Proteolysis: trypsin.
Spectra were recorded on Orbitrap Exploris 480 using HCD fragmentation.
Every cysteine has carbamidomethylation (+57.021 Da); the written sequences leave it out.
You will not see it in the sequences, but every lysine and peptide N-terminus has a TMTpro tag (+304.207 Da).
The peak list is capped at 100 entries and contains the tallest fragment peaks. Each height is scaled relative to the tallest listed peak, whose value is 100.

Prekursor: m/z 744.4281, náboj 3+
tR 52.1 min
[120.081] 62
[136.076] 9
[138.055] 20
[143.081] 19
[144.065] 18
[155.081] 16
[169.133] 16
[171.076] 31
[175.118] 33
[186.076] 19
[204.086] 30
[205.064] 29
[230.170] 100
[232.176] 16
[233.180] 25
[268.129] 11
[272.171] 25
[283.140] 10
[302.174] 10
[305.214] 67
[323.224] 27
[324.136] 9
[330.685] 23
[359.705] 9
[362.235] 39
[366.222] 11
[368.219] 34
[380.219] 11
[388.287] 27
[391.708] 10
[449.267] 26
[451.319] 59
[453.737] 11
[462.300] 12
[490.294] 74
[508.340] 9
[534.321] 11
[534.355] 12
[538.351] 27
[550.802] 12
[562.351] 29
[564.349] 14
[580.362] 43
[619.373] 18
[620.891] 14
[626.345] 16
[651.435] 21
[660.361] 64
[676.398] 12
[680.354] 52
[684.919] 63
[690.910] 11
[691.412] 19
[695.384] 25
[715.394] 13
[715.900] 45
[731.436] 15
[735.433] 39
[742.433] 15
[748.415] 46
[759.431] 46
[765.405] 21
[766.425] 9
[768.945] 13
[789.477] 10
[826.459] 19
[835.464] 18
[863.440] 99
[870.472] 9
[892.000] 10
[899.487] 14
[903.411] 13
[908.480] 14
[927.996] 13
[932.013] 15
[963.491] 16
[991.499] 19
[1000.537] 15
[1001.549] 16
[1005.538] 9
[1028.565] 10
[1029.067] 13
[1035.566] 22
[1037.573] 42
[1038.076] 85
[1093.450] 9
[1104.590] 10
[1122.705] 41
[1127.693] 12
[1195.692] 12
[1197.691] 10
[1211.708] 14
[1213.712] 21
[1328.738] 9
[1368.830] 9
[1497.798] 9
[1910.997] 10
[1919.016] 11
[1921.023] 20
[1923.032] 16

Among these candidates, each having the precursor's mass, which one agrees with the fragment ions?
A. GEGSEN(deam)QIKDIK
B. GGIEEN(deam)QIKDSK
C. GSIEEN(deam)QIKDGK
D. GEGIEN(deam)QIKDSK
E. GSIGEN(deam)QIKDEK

Choose E, GSIGEN(deam)QIKDEK. b and y ion matches: 2 for A, 3 for B, 7 for C, 3 for D and 21 for E.

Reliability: near certain, 99%
Peaks accounted for: 451.319: y1 +K | 580.362: y2 +E | 695.384: y3 +D | 1127.693: y4 +K | 564.349: y4++ | 620.891: y5++ +I | 1368.830: y6 +Q | 684.919: y6++ | 742.433: y7++ +N(deam) | 835.464: y9++ +GE | 892.000: y10++ +I | 362.235: b1 +G | 449.267: b2 +S | 562.351: b3 +I | 619.373: b4 +G | 748.415: b5 +E | 863.440: b6 +N(deam) | 991.499: b7 +Q | 1104.590: b8 +I | 768.945: b9++ +K | 826.459: b10++ +D | 534.355: a3 | 789.477: internal N(deam)QIK | 305.214: cleaved tag